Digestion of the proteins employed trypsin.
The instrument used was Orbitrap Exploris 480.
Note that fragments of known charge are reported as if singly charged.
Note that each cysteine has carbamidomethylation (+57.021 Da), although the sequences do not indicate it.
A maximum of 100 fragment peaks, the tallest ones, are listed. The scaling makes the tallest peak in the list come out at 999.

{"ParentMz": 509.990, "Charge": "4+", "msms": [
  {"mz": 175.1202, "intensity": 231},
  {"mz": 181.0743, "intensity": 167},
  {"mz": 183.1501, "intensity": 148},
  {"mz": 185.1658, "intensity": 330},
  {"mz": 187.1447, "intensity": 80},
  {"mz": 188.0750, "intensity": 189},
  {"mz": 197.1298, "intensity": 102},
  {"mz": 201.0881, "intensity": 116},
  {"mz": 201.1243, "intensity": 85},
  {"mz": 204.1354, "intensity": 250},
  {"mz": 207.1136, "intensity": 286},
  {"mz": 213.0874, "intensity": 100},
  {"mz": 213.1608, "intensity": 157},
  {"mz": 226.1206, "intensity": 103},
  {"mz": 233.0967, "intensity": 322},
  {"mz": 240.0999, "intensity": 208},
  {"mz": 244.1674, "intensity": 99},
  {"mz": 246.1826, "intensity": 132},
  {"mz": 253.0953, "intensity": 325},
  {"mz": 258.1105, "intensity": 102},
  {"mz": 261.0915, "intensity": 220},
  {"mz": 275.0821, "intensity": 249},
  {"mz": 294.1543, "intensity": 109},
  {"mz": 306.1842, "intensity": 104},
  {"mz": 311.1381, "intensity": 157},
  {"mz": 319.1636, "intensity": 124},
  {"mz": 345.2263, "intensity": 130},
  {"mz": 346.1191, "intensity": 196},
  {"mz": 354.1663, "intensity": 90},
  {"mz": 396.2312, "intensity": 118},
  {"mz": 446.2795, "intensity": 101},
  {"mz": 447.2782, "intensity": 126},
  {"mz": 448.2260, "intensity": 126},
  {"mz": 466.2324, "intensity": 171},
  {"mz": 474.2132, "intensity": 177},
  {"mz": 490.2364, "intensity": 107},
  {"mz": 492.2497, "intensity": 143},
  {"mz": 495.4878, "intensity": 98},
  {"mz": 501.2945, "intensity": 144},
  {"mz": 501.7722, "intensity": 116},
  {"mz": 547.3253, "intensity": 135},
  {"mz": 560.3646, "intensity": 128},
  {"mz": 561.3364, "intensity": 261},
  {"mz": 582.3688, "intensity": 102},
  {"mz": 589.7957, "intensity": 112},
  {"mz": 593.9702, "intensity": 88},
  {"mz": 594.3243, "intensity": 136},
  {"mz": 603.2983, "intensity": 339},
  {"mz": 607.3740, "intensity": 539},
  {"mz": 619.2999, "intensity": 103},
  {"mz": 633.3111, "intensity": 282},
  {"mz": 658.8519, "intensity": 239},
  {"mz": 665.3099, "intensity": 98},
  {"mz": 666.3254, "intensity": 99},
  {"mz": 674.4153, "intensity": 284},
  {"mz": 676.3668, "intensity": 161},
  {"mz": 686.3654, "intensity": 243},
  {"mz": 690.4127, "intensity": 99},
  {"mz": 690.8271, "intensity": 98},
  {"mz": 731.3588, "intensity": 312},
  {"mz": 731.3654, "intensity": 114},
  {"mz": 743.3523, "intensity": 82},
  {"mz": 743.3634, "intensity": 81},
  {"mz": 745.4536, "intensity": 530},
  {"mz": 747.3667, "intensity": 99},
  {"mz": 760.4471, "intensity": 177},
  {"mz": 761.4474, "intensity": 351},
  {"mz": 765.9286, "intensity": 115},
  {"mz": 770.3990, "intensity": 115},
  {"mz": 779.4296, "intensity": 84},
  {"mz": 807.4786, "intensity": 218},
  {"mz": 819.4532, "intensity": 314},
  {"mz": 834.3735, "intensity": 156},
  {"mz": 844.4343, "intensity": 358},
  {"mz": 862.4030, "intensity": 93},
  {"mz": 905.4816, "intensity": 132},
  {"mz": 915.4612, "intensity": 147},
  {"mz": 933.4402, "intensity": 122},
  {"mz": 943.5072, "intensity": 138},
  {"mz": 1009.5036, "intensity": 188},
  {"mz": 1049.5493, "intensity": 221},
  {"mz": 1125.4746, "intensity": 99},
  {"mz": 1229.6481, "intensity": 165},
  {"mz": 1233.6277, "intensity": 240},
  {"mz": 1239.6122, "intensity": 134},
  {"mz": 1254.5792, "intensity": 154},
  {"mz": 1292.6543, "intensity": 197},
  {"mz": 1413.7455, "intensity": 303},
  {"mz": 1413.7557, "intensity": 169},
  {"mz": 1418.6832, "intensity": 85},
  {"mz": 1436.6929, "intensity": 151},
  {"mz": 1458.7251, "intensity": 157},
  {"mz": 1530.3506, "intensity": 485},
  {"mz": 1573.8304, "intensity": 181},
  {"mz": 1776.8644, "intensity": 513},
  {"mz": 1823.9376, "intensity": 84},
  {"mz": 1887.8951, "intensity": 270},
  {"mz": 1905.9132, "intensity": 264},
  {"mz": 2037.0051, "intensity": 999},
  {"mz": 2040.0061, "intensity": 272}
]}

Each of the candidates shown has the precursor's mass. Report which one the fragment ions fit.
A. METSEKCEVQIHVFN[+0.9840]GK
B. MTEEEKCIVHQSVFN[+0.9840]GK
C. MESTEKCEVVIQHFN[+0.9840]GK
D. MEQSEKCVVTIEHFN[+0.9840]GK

Which one? C, MESTEKCEVVIQHFN[+0.9840]GK.

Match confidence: confident, 99%
Matched peaks: y2 at 204.1354 | y3 at 319.1636 | y4 at 466.2324 | y5 at 603.2983 | y6 at 731.3588 | y7 at 844.4343 | y8 at 943.5072 | y11^2 at 666.3254 | y15 at 1776.8644 | y16 at 1905.9132 | b2 at 261.0915 | y16-H2O at 1887.8951 | a2 at 233.0967